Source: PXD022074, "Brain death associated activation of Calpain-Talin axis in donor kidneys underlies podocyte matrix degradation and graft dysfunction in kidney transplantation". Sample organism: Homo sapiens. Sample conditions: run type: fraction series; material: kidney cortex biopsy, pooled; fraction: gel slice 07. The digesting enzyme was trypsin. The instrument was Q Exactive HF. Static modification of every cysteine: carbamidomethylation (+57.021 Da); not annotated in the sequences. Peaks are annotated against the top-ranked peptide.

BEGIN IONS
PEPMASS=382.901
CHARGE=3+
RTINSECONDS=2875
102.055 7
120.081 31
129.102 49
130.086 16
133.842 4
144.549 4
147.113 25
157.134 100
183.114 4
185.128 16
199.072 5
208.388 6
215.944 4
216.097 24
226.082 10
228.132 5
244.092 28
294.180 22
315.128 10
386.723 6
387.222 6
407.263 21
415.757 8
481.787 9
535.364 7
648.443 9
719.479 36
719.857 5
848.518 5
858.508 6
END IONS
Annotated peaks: [(147.113, "y1"), (294.180, "y2"), (407.263, "y3"), (535.364, "y4"), (648.443, "y5"), (719.479, "y6"), (848.518, "y7"), (481.787, "y8^2"), (185.128, "b2"), (129.102, "y1-H2O"), (130.086, "y1-NH3"), (415.757, "y7-H2O^2"), (157.134, "a2"), (216.097, "int(NE-CO)"), (226.082, "int(NE-H2O)"), (228.132, "int(LN)"), (244.092, "int(NE)"), (315.128, "int(NEA)"), (102.055, "immonium E"), (120.081, "immonium F")]
Proposed peptide: ALNEALKLFK [99%]
Formula: C54H91N13O14; Calculated mass: 1145.6808 Da; Share of listed intensity explained: 90%; Protein: Alanine--tRNA ligase, cytoplasmic (AARS1, P49588); Protein positions: 870-879; Species: Homo sapiens